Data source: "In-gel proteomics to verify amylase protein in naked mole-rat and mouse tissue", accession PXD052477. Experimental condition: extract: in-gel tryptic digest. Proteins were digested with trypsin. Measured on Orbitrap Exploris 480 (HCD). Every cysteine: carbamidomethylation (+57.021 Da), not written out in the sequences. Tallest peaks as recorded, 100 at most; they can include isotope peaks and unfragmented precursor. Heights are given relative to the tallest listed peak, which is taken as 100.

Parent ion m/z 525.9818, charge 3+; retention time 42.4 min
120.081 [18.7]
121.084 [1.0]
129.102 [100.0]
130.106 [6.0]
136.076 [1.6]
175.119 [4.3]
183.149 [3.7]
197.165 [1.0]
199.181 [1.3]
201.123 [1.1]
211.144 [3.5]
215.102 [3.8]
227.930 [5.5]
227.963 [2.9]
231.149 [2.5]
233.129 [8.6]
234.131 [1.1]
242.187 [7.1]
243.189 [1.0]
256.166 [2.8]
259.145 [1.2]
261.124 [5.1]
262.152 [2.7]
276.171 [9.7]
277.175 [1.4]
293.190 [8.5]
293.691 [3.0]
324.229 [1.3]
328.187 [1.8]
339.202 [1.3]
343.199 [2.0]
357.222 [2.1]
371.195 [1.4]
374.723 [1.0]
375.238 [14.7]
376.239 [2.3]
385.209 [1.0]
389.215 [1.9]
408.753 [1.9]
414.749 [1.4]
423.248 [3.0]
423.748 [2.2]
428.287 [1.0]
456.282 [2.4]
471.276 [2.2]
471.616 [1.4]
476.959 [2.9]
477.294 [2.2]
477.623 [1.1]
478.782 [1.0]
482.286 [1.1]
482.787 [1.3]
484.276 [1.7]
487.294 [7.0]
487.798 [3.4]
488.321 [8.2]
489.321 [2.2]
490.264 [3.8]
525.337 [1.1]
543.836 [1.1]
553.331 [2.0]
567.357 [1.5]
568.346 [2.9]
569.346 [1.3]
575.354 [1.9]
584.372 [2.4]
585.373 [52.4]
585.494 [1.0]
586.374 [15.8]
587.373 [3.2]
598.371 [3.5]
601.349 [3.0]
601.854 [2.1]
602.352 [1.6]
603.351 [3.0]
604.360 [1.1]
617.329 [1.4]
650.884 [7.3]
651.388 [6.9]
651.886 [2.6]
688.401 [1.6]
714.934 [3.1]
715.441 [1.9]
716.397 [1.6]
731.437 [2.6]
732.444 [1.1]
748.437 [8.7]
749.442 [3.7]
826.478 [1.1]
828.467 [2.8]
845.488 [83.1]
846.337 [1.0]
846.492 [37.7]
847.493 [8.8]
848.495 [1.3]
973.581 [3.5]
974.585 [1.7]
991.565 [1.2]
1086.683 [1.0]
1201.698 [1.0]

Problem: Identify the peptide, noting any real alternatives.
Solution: FKVDLKPYPIISR
Estimated confidence: firm, 99%

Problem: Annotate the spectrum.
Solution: 120.081 Imm-F, 121.084 Imm-F M+1, 136.076 Imm-Y, 175.119 y1, 183.149 internal PI-CO, 201.123 internal IS, 211.144 internal PI, 215.102 internal VD, 233.129 internal PY-CO, 234.131 internal PY-CO M+1, 242.187 internal LK, 243.189 internal LK M+1, 259.145 b2-NH3, 261.124 internal PY, 262.152 y2, 276.171 b2, 277.175 b2 M+1, 293.190 y5(2+), 293.691 y5(2+) M+1, 324.229 internal PII, 328.187 internal VDL, 343.199 internal KVD, 357.222 y3-H2O, 374.723 y6(2+), 375.238 b3, 376.239 b3 M+1, 389.215 internal KPY, 414.749 b7(2+), 423.248 y7(2+), 423.748 y7(2+) M+1, 456.282 internal KVDL, 476.959 y12(3+), 477.294 y12(3+) M+1, 478.782 y8-NH3(2+), 487.294 y8(2+), 487.798 y8(2+) M+1, 488.321 y4, 489.321 y4 M+1, 490.264 b4, 543.836 y9(2+), 567.357 y5-H2O, 568.346 y5-NH3, 569.346 y5-NH3 M+1, 575.354 a5, 585.373 y5, 586.374 y5 M+1, 587.373 y5 M+2, 601.349 b10(2+), 601.854 b10(2+) M+1, 602.352 b10(2+) M+2, 603.351 b5, 650.884 y11(2+), 651.388 y11(2+) M+1, 651.886 y11(2+) M+2, 714.934 y12(2+), 715.441 y12(2+) M+1, 731.437 b6, 732.444 b6 M+1, 748.437 y6, 749.442 y6 M+1, 828.467 y7-NH3, 845.488 y7, 846.492 y7 M+1, 847.493 y7 M+2, 848.495 y7 M+3, 973.581 y8, 974.585 y8 M+1, 991.565 b8, 1201.698 b10